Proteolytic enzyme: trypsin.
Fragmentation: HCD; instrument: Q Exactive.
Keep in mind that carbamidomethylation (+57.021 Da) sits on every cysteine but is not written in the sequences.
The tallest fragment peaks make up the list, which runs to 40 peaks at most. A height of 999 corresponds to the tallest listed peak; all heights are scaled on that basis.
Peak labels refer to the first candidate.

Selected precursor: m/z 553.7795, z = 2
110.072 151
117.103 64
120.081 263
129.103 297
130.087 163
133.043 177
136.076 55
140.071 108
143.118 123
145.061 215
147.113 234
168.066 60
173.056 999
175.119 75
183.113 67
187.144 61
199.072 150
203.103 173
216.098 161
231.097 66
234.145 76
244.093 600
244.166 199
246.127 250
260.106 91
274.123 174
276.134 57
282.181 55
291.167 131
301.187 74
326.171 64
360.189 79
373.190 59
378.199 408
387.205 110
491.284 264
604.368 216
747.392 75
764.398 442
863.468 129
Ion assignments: 147.11 y1; 234.15 y2; 291.17 y3; 378.20 y4; 491.28 y5; 604.37 y6; 764.40 y7; 863.47 y8; 173.06 b2; 244.09 b3; 129.10 y1-H2O; 130.09 y1-NH3; 360.19 y4-H2O; 145.06 a2; 216.10 a3; 246.13 int(CL-CO); 260.11 int(VC); 274.12 int(CL); 373.19 int(VCL); 387.21 int(CLL); 133.04 Imm-C(cam)
Proposed sequence: DGAVCLLSGSK - 99%
Mods: only the fixed ones | Elemental formula: C45H79N13O17S | Share of listed intensity explained: 73% | Bonds covered: 9 of 10 | Precursor neutral mass: 1105.544 Da | Stretches of unproven order: D1-G2